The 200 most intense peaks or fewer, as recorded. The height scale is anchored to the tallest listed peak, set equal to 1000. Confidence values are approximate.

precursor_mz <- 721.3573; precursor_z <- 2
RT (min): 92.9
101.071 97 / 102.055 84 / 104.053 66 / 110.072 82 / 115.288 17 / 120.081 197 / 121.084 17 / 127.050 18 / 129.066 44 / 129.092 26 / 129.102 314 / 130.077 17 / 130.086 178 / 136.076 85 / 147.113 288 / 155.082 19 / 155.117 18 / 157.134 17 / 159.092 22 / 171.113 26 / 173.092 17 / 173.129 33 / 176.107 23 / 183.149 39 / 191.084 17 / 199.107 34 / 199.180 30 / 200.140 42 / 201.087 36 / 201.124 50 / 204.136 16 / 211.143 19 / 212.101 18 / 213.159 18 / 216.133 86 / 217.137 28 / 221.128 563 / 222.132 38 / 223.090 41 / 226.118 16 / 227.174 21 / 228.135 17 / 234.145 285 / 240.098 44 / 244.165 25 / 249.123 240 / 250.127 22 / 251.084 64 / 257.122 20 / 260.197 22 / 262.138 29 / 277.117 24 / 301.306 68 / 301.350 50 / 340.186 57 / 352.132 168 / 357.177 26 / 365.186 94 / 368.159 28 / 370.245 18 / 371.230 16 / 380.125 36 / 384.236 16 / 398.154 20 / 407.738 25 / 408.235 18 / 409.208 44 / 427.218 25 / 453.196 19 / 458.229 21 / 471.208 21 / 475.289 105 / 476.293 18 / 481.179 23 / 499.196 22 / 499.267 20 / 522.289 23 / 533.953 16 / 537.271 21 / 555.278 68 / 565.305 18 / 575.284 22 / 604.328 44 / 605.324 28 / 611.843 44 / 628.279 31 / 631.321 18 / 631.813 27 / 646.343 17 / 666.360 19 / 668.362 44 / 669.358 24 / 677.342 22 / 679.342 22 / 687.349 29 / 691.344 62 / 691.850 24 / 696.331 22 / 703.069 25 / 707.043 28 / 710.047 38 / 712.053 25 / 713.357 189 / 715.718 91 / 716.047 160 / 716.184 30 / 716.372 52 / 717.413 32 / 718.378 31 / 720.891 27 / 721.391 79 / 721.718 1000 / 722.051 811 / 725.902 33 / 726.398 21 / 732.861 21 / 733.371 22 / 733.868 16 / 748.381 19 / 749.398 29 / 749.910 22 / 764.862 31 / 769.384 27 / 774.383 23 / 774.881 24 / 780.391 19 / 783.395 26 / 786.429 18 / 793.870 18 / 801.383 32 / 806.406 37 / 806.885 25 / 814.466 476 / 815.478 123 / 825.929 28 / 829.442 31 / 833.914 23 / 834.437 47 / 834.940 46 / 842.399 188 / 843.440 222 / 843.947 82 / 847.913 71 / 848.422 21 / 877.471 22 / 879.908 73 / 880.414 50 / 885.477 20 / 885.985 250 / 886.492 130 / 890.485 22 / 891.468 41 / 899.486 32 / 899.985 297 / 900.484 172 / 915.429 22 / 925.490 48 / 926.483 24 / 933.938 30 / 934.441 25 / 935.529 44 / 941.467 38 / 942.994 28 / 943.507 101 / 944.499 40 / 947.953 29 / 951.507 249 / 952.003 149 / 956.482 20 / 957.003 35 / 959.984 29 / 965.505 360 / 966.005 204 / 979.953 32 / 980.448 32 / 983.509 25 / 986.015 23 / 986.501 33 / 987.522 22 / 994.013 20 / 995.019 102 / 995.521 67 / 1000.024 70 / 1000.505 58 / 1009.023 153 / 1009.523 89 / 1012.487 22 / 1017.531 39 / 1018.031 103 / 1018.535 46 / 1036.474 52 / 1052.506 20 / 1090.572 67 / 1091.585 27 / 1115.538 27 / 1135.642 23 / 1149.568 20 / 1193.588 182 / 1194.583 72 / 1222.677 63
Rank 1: TFCFEPLESQIK
Conf.: 99%
Modifications: none
Elemental formula: C66H100N14O20S
Theoretical neutral mass: 1440.6959 Da
Precursor error: +2.9 ppm
Explained intensity: 27%
Backbone bonds with an ion: 9 of 11
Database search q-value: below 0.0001
From protein: Ubiquitin-like modifier-activating enzyme 6 (Uba6, Q8C7R4)
Residues: 296-307
Measured neutral mass: 1440.700 Da
Order taken from the database: T1-F2, S9-Q10
Peak labels: 147.113: y1 | 260.197: y2 | 475.289: y4 | 604.328: y5 | 717.413: y6 | 814.466: y7 | 407.738: y7^2 | 943.507: y8 | 1090.572: y9 | 1193.588: y10 | 249.123: b2 | 352.132: b3 | 499.196: b4 | 129.102: y1-H2O | 130.086: y1-NH3 | 370.245: y3-H2O | 371.230: y3-NH3 | 925.490: y8-H2O | 221.128: a2 | 471.208: a4 | 340.186: EPL internal | 380.125: CFE internal | 398.154: FCF internal | 427.218: PLES internal | 555.278: PLESQ internal | 668.362: PLESQI internal | 101.071: imm(Q) | 102.055: imm(E) | 120.081: imm(F) | 121.084: imm(F) isotope | 222.132: a2 isotope | 250.127: b2 isotope | 408.235: y7^2 isotope | 476.293: y4 isotope | 1091.585: y9 isotope | 1194.583: y10 isotope
Probable second peptide in the scan: NLRDVDEVSSLLRTSIMSK, charge 3, m/z 721.72; its peaks: 228.135: b2 | 234.145: y2 | 365.186: y3 | 384.236: b3 | 713.357: b6 | 842.399: b7 | 935.529: y8 | 941.467: b8 | 1115.538: b10 | 1135.642: y10 | 1222.677: y11

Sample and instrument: Species of origin: Mus musculus. Sample conditions: strain: C57BL/10J; extract: SDS lysate, MED FASP LysC and trypsin digest. For digestion, trypsin was used. Acquisition details: instrument Q Exactive HF, fragmentation HCD.